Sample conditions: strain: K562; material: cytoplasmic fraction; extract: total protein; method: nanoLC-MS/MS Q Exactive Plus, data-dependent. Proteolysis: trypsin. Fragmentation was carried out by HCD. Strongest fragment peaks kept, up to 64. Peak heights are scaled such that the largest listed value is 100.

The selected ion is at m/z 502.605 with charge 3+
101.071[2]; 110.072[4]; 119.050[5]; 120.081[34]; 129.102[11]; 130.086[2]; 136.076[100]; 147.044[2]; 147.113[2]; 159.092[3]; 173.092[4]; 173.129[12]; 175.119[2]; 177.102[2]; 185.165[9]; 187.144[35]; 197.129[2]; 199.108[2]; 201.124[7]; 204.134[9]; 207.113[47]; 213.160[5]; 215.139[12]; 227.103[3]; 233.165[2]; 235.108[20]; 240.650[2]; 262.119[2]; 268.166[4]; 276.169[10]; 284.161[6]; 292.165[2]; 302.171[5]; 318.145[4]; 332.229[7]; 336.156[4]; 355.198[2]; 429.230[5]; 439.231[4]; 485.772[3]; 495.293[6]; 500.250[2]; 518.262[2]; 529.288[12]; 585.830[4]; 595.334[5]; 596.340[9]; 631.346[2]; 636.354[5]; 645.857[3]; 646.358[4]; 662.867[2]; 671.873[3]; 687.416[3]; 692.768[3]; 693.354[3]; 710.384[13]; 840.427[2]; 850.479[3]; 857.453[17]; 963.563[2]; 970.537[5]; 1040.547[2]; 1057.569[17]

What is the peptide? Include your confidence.
1) YATLSLFNTYKGK (secure, 99%)

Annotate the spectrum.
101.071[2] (n/a); 110.072[4] (n/a); 119.050[5] (n/a); 120.081[34] (immonium F); 129.102[11] (y1-H2O); 130.086[2] (y1-NH3); 136.076[100] (immonium Y); 147.044[2] (n/a); 147.113[2] (y1); 159.092[3] (n/a); 173.092[4] (int(AT)); 173.129[12] (int(LS-CO)); 175.119[2] (n/a); 177.102[2] (n/a); 185.165[9] (n/a); 187.144[35] (int(TL-CO)); 197.129[2] (int(TL-H2O)); 199.108[2] (n/a); 201.124[7] (int(LS)); 204.134[9] (y2); 207.113[47] (a2); 213.160[5] (n/a); 215.139[12] (int(TL)); 227.103[3] (n/a); 233.165[2] (n/a); 235.108[20] (b2); 240.650[2] (n/a); 262.119[2] (int(FN)); 268.166[4] (n/a); 276.169[10] (n/a); 284.161[6] (int(TLS-H2O)); 292.165[2] (int(YK)); 302.171[5] (int(TLS)); 318.145[4] (b3-H2O); 332.229[7] (y3); 336.156[4] (b3); 355.198[2] (n/a); 429.230[5] (y7^2+); 439.231[4] (n/a); 485.772[3] (y8^2+); 495.293[6] (y4); 500.250[2] (n/a); 518.262[2] (b5-H2O); 529.288[12] (y9^2+); 585.830[4] (y10^2+); 595.334[5] (n/a); 596.340[9] (y5); 631.346[2] (b6-H2O); 636.354[5] (y11^2+); 645.857[3] (n/a); 646.358[4] (n/a); 662.867[2] (y12-H2O^2+); 671.873[3] (y12^2+); 687.416[3] (n/a); 692.768[3] (n/a); 693.354[3] (y6-NH3); 710.384[13] (y6); 840.427[2] (y7-NH3); 850.479[3] (n/a); 857.453[17] (y7); 963.563[2] (n/a); 970.537[5] (y8); 1040.547[2] (y9-NH3); 1057.569[17] (y9)